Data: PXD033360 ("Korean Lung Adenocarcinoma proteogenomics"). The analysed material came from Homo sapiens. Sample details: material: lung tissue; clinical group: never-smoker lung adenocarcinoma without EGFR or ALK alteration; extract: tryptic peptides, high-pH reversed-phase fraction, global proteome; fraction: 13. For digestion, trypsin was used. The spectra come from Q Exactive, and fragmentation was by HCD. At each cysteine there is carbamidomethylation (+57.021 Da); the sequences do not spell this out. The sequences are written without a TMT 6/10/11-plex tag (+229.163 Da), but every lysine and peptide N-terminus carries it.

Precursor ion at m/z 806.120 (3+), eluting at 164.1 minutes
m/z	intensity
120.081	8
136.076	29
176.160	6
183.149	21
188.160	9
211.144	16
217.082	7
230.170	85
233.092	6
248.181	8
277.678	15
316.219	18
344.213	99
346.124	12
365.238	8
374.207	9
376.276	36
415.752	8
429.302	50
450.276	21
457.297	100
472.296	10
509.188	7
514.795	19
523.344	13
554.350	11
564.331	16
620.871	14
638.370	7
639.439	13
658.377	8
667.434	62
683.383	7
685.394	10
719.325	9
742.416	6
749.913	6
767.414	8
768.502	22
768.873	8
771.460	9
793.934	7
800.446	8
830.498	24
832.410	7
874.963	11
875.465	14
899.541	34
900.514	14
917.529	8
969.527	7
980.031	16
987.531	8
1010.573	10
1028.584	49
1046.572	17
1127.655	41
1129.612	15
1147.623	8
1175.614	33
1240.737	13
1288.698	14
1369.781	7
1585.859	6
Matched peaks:
- y1 +K, 376.28
- b1 +N, 344.21
- b2 +L, 457.30
- b3 +P, 554.35
- b4 +I, 667.43
- b5 +Y, 830.50
- b6 +S, 917.53
- b7 +E, 1046.57
- a1, 316.22
- a2, 429.30
- a4, 639.44
- internal-PIY, 374.21
- immonium Y, 136.08
- whole tag, 230.17
Sequence: NLPIYSENIIEM(+15.99)YRGK as its M+2 isotope (0.85) or none of these (0.15)
Modifications: oxidation on M12 | Elemental formula: C103[13C]8H178N24[15N]2O31S | Calculated monoisotopic mass: 2413.3081 Da | Bond coverage: 8 of 15 | Protein match: Myosin-10 (MYH10, P35580) | Residues: 130-145 | Observed mass: 2415.338 Da (M+2 peak) | Order taken from the database: N8-G15